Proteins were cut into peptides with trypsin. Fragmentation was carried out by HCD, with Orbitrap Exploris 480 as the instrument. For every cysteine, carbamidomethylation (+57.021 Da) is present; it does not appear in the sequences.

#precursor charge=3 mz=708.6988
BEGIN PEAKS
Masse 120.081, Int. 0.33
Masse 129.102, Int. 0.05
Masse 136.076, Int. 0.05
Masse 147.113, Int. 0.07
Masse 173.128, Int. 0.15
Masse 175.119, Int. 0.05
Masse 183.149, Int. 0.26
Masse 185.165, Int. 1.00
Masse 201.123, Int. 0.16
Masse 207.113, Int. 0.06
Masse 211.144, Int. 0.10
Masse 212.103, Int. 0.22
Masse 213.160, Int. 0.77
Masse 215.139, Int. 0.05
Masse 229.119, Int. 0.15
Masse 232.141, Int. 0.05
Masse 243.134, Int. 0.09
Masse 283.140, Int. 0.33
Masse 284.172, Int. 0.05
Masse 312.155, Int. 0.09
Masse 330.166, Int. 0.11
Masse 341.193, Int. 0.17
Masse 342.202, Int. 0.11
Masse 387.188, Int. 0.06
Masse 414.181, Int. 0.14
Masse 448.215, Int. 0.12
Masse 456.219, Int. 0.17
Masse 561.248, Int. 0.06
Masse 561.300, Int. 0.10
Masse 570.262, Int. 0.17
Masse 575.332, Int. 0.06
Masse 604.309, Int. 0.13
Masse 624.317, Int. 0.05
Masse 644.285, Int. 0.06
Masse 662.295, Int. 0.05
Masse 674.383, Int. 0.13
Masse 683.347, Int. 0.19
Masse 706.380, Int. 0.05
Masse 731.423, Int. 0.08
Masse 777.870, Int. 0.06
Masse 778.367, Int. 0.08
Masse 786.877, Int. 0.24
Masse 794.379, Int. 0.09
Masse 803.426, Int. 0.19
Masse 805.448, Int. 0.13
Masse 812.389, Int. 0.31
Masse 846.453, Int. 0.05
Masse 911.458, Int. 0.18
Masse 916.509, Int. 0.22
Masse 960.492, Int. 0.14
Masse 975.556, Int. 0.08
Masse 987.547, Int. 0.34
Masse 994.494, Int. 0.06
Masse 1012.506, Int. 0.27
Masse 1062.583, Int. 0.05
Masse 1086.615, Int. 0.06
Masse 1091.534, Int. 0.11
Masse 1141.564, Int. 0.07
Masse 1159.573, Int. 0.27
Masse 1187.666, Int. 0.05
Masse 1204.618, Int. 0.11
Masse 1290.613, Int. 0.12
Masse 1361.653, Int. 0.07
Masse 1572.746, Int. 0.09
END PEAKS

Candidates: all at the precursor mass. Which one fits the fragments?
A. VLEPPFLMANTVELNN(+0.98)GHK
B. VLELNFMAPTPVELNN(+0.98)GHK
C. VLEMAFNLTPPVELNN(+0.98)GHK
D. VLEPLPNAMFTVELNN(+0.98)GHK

It's D: VLEPLPNAMFTVELNN(+0.98)GHK. b and y ions with a match: 11 for A, 10 for B, 10 for C and 16 for D.

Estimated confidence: high
Peak assignments: 185.165 a2; 213.160 b2; 283.140 int. PNA; 120.081 Imm-F; 812.389 y7; 1159.573 y10; 1012.506 y9; 183.149 int. PL-28; 786.877 y14^2; 212.103 int. PN; 683.347 y6; 911.458 y8; 570.262 y5; 341.193 y3; 456.219 y4; 201.123 int. TV; 173.128 int. TV-28; 229.119 int. VE; 414.181 int. PNAM; 1290.613 y11; 342.202 b3; 330.166 int. TVE; 211.144 int. PL; 312.155 int. TVE-18; 1572.746 y14; 243.134 int. LE; 794.379 y7-18; 778.367 y14-17^2; 1361.653 y12; 147.113 y1; 1141.564 y10-18; 561.248 int. PNAMF; 777.870 y14-18^2; 994.494 y9-18; 284.172 y2; 624.317 int. PLPNAM; 215.139 int. LE-28; 129.102 y1-18; 662.295 int. PNAMFT